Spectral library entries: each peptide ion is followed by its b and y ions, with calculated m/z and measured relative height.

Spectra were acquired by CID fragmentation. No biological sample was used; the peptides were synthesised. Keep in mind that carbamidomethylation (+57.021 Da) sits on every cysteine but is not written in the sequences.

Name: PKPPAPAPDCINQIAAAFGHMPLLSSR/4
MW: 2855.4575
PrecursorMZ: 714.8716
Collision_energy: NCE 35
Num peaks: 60
226.155 60 b2
330.197 30 b7++
336.706 30 y6++
349.183 40 y3
402.226 20 y7++
436.237 70 b9++
462.267 50 y4
470.755 30 y8++
491.298 50 b5
499.266 40 y9++
516.253 40 b10++
572.795 110 b11++
575.351 30 y5
588.350 10 b6
608.319 50 y11++
609.330 20 y17+++
629.816 60 b12++
643.837 160 y12++
659.388 170 b7
662.673 20 y18+++
672.404 999 y6
679.356 659 y13++
685.347 889 b20+++
693.845 120 b13++
701.015 60 y19+++
729.028 100 b21+++
733.366 270 y20+++
735.898 330 y14++
750.387 120 b14++
757.045 20 y21+++
761.378 20 b22+++
785.906 50 b15++
789.396 140 y22+++
799.073 40 b23+++
799.927 100 y15++
803.444 130 y7
813.075 20 y23+++
821.424 30 b16++
836.768 30 b24+++
845.426 20 y24+++
856.943 400 b17++
865.779 20 b25+++
871.467 70 b9
877.777 480 y25+++
894.789 10 b26+++
913.491 90 y17++
920.476 60 y26+++
930.477 50 b18++
940.503 50 y8
958.988 250 b19++
993.506 140 y18++
997.525 40 y9
1027.517 200 b20++
1031.498 20 b10
1051.020 70 y19++
1093.038 140 b21++
1099.546 130 y20++
1135.064 10 y21++
1144.582 50 b11
1258.625 10 b12

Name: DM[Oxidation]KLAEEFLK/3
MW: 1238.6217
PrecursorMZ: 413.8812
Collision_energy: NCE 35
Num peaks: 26
147.113 170 y1
204.136 30 y3++
260.197 120 y2
263.070 150 b2
268.658 40 y4++
288.147 170 b5++
333.179 100 y5++
352.668 210 b6++
368.697 330 y6++
391.165 90 b3
407.265 470 y3
417.189 20 b7++
425.239 80 y7++
489.287 999 y8++
490.723 130 b8++
504.249 150 b4
536.308 619 y4
547.265 50 b9++
562.805 190 y9++
575.286 120 b5
665.350 579 y5
704.328 50 b6
736.388 150 y6
833.371 20 b7
849.472 30 y7
980.439 30 b8

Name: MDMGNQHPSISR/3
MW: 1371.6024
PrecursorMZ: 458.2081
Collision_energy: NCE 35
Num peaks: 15
247.075 250 b2
280.164 70 y5++
348.693 30 y6++
378.115 50 b3
407.652 20 b7++
412.722 30 y7++
435.137 10 b4
469.744 70 y8++
498.254 689 y9++
556.237 20 b10++
559.320 100 y5
563.775 999 y10++
621.288 989 y11++
696.379 20 y6
814.297 10 b7

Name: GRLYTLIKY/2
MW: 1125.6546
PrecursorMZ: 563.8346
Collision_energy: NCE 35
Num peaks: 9
182.081 20 y1
310.176 180 y2
423.260 30 y3
473.298 20 b8++
490.277 20 b4
591.325 20 b5
704.409 210 b6
817.493 999 b7
945.588 80 b8

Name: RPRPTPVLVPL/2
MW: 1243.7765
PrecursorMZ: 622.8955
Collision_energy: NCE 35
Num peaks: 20
229.155 260 y2
254.161 70 b2
328.223 10 y3
402.746 80 b7++
410.262 30 b3
441.307 10 y4
459.288 759 b8++
507.315 20 b4
508.822 999 b9++
540.376 20 y5
544.845 80 y10++
557.348 150 b10++
608.363 110 b5
637.428 20 y6
804.484 30 b7
835.529 10 y8
917.568 100 b8
991.630 80 y9
1016.636 370 b9
1088.683 60 y10

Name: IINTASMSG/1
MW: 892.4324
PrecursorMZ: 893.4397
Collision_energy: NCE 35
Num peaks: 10
381.144 48 y4
442.266 72 b4
452.181 72 y5
513.303 373 b5
553.229 108 y6
600.335 337 b6
667.272 337 y7
731.376 999 b7
780.356 36 y8
818.408 867 b8

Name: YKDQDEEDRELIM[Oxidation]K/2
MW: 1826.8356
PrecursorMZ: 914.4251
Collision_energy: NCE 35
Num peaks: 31
292.166 70 b2
294.148 160 y2
407.193 250 b3
512.199 20 b8++
520.316 110 y4
525.268 20 y8++
535.251 40 b4
589.790 30 y9++
590.249 20 b9++
647.303 30 y10++
649.359 40 y5
650.278 460 b5
654.771 60 b10++
711.332 729 y11++
767.855 799 b12++
768.846 709 y12++
779.321 100 b6
805.460 739 y6
832.893 210 y13++
841.372 999 b13++
920.487 60 y7
1023.390 779 b8
1049.530 190 y8
1178.572 609 y9
1179.491 320 b9
1293.599 170 y10
1308.534 290 b10
1421.658 569 y11
1534.702 959 b12
1536.685 170 y12
1681.737 20 b13

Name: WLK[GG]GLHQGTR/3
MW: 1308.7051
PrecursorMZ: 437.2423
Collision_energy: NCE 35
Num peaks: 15
271.658 160 b3++
300.171 140 b2
333.188 50 y3
356.198 30 y6++
384.709 310 y7++
425.240 110 b6++
461.247 100 y4
489.269 30 b7++
505.778 999 y8++
542.309 40 b3
562.320 270 y9++
568.304 140 b9++
598.306 100 y5
599.330 70 b4
768.411 10 y7

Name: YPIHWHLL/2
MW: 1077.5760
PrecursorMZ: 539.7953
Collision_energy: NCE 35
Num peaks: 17
245.186 80 y2
261.123 80 b2
353.195 30 y5++
374.207 50 b3
382.245 70 y3
409.737 90 y6++
417.706 290 b6++
458.264 330 y7++
474.248 999 b7++
511.266 190 b4
568.324 130 y4
697.346 40 b5
705.383 200 y5
818.467 100 y6
834.405 210 b6
915.520 30 y7
947.489 30 b7

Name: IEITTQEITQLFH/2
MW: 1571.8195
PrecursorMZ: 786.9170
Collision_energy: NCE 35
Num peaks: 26
243.134 150 b2
303.145 140 y2
356.218 100 b3
416.229 450 y3
444.235 20 y7++
457.266 90 b4
508.264 40 y8++
544.288 310 y4
558.313 90 b5
609.312 70 y10++
645.336 999 y5
665.854 400 y11++
686.372 240 b6
730.375 110 y12++
758.420 480 y6
815.415 230 b7
887.462 500 y7
928.499 380 b8
1015.521 360 y8
1029.546 190 b9
1116.568 410 y9
1157.605 400 b10
1217.616 500 y10
1270.689 190 b11
1330.700 200 y11
1417.757 110 b12

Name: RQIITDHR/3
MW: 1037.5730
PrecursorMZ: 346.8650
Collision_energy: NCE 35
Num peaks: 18
175.119 50 y1
199.629 40 b3++
214.106 40 y3++
256.171 90 b4++
264.630 270 y4++
285.167 140 b2
306.695 240 b5++
312.178 340 y2
321.172 70 y5++
398.251 999 b3
427.205 200 y3
432.738 40 b7++
441.743 40 y7++
511.335 250 b4
528.253 869 y4
612.383 10 b5
641.337 30 y5
727.410 40 b6

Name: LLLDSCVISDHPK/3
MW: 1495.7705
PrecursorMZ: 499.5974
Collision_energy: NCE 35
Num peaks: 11
227.175 705 b2
340.259 59 b3
348.687 59 y6++
521.753 118 y9++
579.266 294 y10++
583.283 294 y5
627.313 176 b11++
692.350 999 y12++
696.367 176 y6
702.349 59 b6
801.417 118 b7

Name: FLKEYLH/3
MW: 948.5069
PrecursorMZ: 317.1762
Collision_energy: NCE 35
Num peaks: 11
156.077 90 y1
195.131 10 b3++
216.616 20 y3++
259.652 50 b4++
261.160 60 b2
269.161 60 y2
345.184 589 y5++
401.727 999 y6++
432.224 70 y3
518.297 10 b4
561.267 90 y4

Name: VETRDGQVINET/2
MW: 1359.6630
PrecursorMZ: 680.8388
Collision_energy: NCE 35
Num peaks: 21
249.108 30 y2
363.151 180 y3
443.225 20 b8++
476.235 150 y4
486.267 80 b4
499.767 60 b9++
556.788 80 b10++
566.783 30 y10++
575.304 100 y5
601.294 50 b5
621.310 709 b11++
658.315 40 b6
703.362 10 y6
760.384 20 y7
786.374 260 b7
875.411 40 y8
885.442 579 b8
998.527 999 b9
1031.512 30 y9
1112.569 190 b10
1132.559 10 y10